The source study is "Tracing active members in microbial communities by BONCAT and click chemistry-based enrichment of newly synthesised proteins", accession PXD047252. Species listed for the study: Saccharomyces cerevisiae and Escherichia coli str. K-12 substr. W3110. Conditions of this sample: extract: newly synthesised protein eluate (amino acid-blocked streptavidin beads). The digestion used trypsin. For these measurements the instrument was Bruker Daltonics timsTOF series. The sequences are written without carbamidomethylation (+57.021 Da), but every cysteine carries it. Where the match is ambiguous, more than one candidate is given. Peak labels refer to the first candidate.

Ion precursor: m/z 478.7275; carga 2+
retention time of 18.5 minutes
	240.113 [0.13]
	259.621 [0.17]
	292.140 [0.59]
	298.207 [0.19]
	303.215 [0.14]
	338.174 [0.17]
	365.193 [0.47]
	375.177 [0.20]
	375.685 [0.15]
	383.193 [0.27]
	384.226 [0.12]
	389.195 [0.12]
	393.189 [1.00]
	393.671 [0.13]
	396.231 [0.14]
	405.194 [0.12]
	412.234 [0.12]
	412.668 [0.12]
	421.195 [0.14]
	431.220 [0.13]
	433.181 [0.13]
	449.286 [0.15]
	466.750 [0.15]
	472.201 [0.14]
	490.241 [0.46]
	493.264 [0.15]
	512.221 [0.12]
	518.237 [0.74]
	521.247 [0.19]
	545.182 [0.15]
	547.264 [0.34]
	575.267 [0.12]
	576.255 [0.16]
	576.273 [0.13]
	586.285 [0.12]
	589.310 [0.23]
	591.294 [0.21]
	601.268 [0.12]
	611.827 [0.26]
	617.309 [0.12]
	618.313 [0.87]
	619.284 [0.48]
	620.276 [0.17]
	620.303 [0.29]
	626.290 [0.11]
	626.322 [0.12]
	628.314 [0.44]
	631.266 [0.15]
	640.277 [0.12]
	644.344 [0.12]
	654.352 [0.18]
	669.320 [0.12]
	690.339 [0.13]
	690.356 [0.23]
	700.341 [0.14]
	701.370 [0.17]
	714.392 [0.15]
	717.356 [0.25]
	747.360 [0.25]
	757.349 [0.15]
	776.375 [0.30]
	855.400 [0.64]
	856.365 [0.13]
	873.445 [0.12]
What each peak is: 338.174: y3 | 855.400: y8 | 393.189: b4 | 490.241: b5 | 619.284: b6 | 375.177: b4-H2O | 601.268: b6-H2O | 700.341: b7-H2O | 365.193: a4 | 292.140: internal PGH | 383.193: internal PEVG | 389.195: internal PGHP | 518.237: internal PGHPE | 617.309: internal PGHPEV
Peptide call: TPGHPEVGY
Assignment confidence: probable
Mods: none
Elemental formula: C43H61N11O14
Calculated monoisotopic mass: 955.4399 Da
Matched intensity: 38%
Backbone bonds with an ion: 4 of 8
Source protein: Transketolase 1 (tktA, P27302)
Taxon: Escherichia coli
Specificity: one end was not made by the enzyme